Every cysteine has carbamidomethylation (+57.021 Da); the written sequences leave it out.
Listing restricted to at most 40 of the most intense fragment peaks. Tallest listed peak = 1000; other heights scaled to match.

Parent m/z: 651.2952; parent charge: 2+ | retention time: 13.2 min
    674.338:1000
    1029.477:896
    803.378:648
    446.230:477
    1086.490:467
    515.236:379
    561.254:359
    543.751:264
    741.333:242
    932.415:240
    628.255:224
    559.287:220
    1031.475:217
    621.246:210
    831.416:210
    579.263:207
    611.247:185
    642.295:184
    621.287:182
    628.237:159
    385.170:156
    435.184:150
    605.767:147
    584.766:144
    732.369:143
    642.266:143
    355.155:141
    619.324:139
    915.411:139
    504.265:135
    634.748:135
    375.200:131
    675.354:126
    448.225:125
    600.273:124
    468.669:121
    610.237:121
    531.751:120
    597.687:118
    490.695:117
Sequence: SGAGPEELDAEAR - almost certain, 99%
Monoisotopic mass: 1300.5895 Da; Cleavages seen: 9 of 12; Observed mass: 1300.576 Da
Annotated peaks: 355.155 (internal AGPE) | 375.200 (y3) | 446.230 (y4) | 515.236 (y9^2) | 543.751 (y10^2) | 561.254 (y5) | 579.263 (y11^2) | 610.237 (b7-H2O) | 628.255 (b7) | 642.295 (prec-H2O^2) | 674.338 (y6) | 741.333 (b8) | 803.378 (y7) | 932.415 (y8) | 1029.477 (y9) | 1086.490 (y10)

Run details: Enzyme used for proteolysis: trypsin. The spectra were recorded on timsTOF Pro.